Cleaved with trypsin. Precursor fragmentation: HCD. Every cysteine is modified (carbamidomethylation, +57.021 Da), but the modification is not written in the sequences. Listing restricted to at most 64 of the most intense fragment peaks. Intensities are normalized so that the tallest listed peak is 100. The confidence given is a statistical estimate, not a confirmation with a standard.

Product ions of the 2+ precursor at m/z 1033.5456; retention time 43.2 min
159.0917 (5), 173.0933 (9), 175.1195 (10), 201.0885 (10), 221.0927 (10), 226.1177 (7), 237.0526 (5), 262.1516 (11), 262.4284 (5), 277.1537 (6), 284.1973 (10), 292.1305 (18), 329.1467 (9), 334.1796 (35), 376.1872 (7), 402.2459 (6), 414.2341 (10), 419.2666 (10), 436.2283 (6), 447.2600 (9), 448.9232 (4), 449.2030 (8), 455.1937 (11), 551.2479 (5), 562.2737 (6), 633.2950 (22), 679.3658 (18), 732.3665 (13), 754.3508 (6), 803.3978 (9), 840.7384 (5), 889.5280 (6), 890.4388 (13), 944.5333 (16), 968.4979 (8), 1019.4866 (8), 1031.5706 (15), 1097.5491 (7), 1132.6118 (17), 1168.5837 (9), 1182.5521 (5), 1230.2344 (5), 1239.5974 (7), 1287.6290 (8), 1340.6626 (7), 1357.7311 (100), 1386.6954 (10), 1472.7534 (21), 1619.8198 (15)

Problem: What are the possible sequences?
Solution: YGILFDPQTSGGLMAIVQR
Confidence in the match: 0.99

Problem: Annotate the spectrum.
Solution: y1 (175.1195) | b2 (221.0927) | internal PQ (226.1177) | internal GIL (284.1973) | b3 (334.1796) | internal LFD (376.1872) | y3 (402.2459) | a4 (419.2666) | b4 (447.2600) | y13²⁺ (679.3658) | y9 (944.5333) | y10 (1031.5706) | y11 (1132.6118) | y13 (1357.7311) | y14 (1472.7534) | y15 (1619.8198)